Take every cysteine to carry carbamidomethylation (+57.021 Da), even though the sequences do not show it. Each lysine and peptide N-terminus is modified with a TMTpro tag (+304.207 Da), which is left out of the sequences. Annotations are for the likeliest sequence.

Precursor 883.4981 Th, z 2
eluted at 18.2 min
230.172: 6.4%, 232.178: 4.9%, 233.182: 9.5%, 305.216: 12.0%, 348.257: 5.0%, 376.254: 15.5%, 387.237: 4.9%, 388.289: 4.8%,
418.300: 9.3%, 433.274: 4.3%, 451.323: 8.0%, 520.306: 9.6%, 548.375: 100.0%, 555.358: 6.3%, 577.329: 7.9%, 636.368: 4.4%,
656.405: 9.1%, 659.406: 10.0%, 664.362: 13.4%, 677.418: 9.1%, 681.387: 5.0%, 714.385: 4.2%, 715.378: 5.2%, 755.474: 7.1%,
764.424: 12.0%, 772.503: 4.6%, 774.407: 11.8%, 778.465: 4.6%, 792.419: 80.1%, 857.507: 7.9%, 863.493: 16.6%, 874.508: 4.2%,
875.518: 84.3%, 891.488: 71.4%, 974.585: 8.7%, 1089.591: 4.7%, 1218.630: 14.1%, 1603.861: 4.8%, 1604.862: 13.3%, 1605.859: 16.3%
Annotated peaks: y1 +K 451.323 | y2 +P 548.375 | y3 +E 677.418 | y4 +T 778.465 | y5 +P 875.518 | y6 +V 974.585 | b1 +A 376.254 | b2 +G 433.274 | b3 +S 520.306 | b4 +G 577.329 | b5 +S 664.362 | b6 +Q 792.419 | b7 +V 891.488 | b9 +PT 1089.591 | b10 +E 1218.630 | y3-H2O 659.406 | y5-H2O 857.507 | b6-H2O 774.407 | a1 348.257 | a5 636.368 | a6 764.424 | a7 863.493 | whole tag 305.216
Possible identities:
1) AGSGSQVPTEPK | 0.99
Share of listed intensity explained: 81%
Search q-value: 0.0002
Species: Homo sapiens
Neutral mass: 1764.982 Da

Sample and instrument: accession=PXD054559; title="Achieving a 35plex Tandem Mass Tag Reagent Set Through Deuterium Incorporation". Organism: Homo sapiens. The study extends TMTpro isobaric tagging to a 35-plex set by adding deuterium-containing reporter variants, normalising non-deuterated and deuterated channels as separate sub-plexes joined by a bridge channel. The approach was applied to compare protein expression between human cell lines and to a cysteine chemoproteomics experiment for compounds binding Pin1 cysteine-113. Sample details: material: cells. Protease for the digest: trypsin. Fragmented by HCD.